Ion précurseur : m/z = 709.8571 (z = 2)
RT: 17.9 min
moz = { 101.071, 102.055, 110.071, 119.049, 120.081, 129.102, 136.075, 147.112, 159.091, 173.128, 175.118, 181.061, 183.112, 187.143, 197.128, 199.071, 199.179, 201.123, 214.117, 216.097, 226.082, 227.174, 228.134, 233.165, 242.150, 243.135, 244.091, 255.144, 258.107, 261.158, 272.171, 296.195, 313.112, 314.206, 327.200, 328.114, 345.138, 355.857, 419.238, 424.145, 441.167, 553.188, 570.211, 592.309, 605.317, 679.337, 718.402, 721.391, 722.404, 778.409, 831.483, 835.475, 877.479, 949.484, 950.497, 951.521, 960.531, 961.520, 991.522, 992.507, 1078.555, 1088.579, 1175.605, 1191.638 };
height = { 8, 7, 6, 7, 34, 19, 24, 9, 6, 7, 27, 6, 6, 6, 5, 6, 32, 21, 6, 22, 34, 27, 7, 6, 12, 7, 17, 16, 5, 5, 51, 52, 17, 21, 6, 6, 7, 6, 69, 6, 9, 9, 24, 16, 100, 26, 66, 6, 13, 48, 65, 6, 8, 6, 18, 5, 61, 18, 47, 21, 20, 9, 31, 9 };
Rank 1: ENSQELIWFPR
Certainty: 99%
Molecular formula: C65H95N17O19
Matched intensity: 59%
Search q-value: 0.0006
Protein's organism: Dictyostelium discoideum
Neutral mass: 1417.700 Da
Interpreted peaks: immonium Q = 101.071 | a1 = 102.055 | immonium F = 120.081 | immonium W = 159.091 | y1 = 175.118 | int LI-CO = 199.179 | a2 = 216.097 | b2-H2O = 226.082 | int LI = 227.174 | int EL = 243.135 | b2 = 244.091 | y2-NH3 = 255.144 | int QE = 258.107 | y2 = 272.171 | b3-H2O = 313.112 | int SQE = 345.138 | y3 = 419.238 | b4-H2O = 441.167 | b5-H2O = 570.211 | y4 = 605.317 | y5 = 718.402 | y6 = 831.483 | y7 = 960.531 | y8 = 1088.579 | y9 = 1175.605

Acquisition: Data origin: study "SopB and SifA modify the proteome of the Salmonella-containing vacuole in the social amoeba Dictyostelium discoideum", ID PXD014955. Species listed for the study: Dictyostelium discoideum and Salmonella enterica subsp. enterica serovar Typhimurium str. 14028S. Recorded for this sample: fraction: gel slice 2. Proteins were proteolysed with trypsin. Instrument: Q Exactive (fragmentation by HCD).